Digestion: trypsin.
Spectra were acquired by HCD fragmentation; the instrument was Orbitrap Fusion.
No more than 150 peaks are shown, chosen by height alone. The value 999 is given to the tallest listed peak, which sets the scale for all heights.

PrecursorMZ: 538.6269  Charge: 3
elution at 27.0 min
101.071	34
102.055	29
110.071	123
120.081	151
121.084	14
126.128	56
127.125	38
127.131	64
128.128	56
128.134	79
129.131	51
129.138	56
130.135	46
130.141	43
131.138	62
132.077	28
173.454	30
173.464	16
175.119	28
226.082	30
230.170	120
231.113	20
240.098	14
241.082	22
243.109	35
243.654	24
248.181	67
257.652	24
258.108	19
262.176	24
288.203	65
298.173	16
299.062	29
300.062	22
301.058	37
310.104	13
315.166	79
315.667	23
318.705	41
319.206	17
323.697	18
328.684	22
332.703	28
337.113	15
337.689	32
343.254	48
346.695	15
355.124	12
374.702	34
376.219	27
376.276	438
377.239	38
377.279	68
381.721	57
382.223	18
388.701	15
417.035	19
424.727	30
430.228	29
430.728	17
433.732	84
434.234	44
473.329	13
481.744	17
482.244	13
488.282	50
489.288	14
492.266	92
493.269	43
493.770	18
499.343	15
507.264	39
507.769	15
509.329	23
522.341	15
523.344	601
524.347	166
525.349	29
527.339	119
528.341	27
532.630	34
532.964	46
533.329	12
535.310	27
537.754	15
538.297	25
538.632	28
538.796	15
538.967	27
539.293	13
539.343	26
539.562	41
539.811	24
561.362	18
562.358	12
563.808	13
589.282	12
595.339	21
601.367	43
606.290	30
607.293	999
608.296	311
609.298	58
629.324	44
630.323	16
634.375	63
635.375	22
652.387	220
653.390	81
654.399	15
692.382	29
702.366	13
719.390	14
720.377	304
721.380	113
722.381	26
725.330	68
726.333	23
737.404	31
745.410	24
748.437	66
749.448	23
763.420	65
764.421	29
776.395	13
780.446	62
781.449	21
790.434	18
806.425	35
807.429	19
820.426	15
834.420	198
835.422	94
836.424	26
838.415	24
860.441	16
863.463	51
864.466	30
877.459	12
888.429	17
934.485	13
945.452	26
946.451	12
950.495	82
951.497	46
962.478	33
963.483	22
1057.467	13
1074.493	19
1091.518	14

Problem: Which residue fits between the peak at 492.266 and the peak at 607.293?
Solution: A gap of 115.027 fits aspartate (D), residue mass 115.027.

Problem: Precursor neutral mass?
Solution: From (m/z − 1.00728) × 3 we get 1612.859 Da.

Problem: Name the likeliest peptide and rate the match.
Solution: [TMT6plex]-FDDINQEFK[TMT6plex] (almost certain)

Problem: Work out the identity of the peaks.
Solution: [(101.071, "Q immonium"), (102.055, "E immonium"), (120.081, "F immonium"), (121.084, "F immonium isotope"), (126.128, "reporter"), (127.125, "reporter"), (127.131, "reporter"), (128.128, "reporter"), (128.134, "reporter"), (129.131, "reporter"), (129.138, "reporter"), (130.135, "reporter"), (130.141, "reporter"), (131.138, "reporter"), (230.170, "intact tag"), (240.098, "internal-QE-H2O"), (243.109, "internal-NQ"), (258.108, "internal-QE"), (262.176, "y_2++"), (376.276, "y_1"), (377.239, "b_1"), (377.279, "y_1 isotope"), (381.721, "y_4-H2O++"), (382.223, "y_4-H2O++ isotope"), (492.266, "b_2"), (493.269, "b_2 isotope"), (523.344, "y_2"), (524.347, "y_2 isotope"), (525.349, "y_2 2nd isotope"), (589.282, "b_3-H2O"), (607.293, "b_3"), (608.296, "b_3 isotope"), (609.298, "b_3 2nd isotope"), (634.375, "y_3-H2O"), (635.375, "y_3-H2O isotope"), (652.387, "y_3"), (653.390, "y_3 isotope"), (654.399, "y_3 2nd isotope"), (692.382, "a_4"), (702.366, "b_4-H2O"), (720.377, "b_4"), (721.380, "b_4 isotope"), (722.381, "b_4 2nd isotope"), (763.420, "y_4-NH3"), (764.421, "y_4-NH3 isotope"), (780.446, "y_4"), (781.449, "y_4 isotope"), (806.425, "a_5"), (807.429, "parent++"), (834.420, "b_5"), (835.422, "b_5 isotope"), (836.424, "b_5 2nd isotope"), (877.459, "y_5-NH3"), (934.485, "a_6"), (945.452, "b_6-NH3"), (946.451, "b_6-NH3 isotope"), (962.478, "b_6"), (963.483, "b_6 isotope"), (1074.493, "b_7-NH3"), (1091.518, "b_7")]

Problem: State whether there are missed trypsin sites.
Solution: There are none.

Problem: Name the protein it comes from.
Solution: Dynein axonemal heavy chain 17 (DNAH17, Q9UFH2), residues 1520 to 1528.